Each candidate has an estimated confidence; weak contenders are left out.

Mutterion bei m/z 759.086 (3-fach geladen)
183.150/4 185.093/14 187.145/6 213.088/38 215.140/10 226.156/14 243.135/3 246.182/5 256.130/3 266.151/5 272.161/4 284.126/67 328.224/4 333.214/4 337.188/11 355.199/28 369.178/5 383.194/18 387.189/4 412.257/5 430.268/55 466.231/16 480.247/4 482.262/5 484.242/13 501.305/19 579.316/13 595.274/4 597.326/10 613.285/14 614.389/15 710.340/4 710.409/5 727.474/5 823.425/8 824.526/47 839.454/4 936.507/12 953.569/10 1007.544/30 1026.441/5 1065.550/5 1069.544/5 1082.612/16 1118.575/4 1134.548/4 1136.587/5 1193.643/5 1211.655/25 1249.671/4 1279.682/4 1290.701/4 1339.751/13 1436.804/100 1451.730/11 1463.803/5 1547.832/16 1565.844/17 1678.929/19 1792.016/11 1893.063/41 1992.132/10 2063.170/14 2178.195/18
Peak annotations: 246.182 [y2 +VK] | 333.214 [y3 +S] | 430.268 [y4 +P] | 501.305 [y5 +A] | 614.389 [y6 +L] | 727.474 [y7 +I] | 824.526 [y8 +P] | 953.569 [y9 +E] | 1082.612 [y10 +E] | 1211.655 [y11 +E] | 1339.751 [y12 +K] | 1436.804 [y13 +P] | 1565.844 [y14 +E] | 1678.929 [y15 +I] | 1792.016 [y16 +I] | 1893.063 [y17 +T] | 1992.132 [y18 +V] | 2063.170 [y19 +A] | 2178.195 [y20 +D] | 213.088 [b2 +PD] | 284.126 [b3 +A] | 383.194 [b4 +V] | 484.242 [b5 +T] | 597.326 [b6 +I] | 710.409 [b7 +I] | 839.454 [b8 +E] | 936.507 [b9 +P] | 1193.643 [b11 +KE] | 1451.730 [b13 +EE] | 412.257 [y4-18] | 1547.832 [y14-18] | 466.231 [b5-18] | 579.316 [b6-18] | 185.093 [a2] | 256.130 [a3] | 355.199 [a4] | 187.145 [internal TI-28] | 215.140 [internal TI] | 226.156 [internal PK] | 243.135 [internal IE] | 272.161 [internal AVT] | 328.224 [internal TII] | 369.178 [internal KEE-18] | 387.189 [internal KEE] | 613.285 [internal PKEEE] | 710.340 [internal PKEEEP]
Candidate sequences:
#1 PDAVTIIEPKEEEPILAPSVK	almost certain
Mods: none | Formula: C103H171N23O34 | Matched intensity: 87% | Bond coverage: 19 of 20 | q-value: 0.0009 | Source protein: Small ribosomal subunit protein uS3 (RPS3, P05750) | Taxon: Saccharomyces cerevisiae | Measured neutral mass: 2274.236 Da | Peptide ends: one end was not made by the enzyme

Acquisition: The sample was sourced from Saccharomyces cerevisiae. The protease here was trypsin. What were the spectra measured on? Orbitrap Fusion Lumos. These are deconvoluted peaks, so an ion of higher charge, the precursor included, can appear at its 1+ m/z.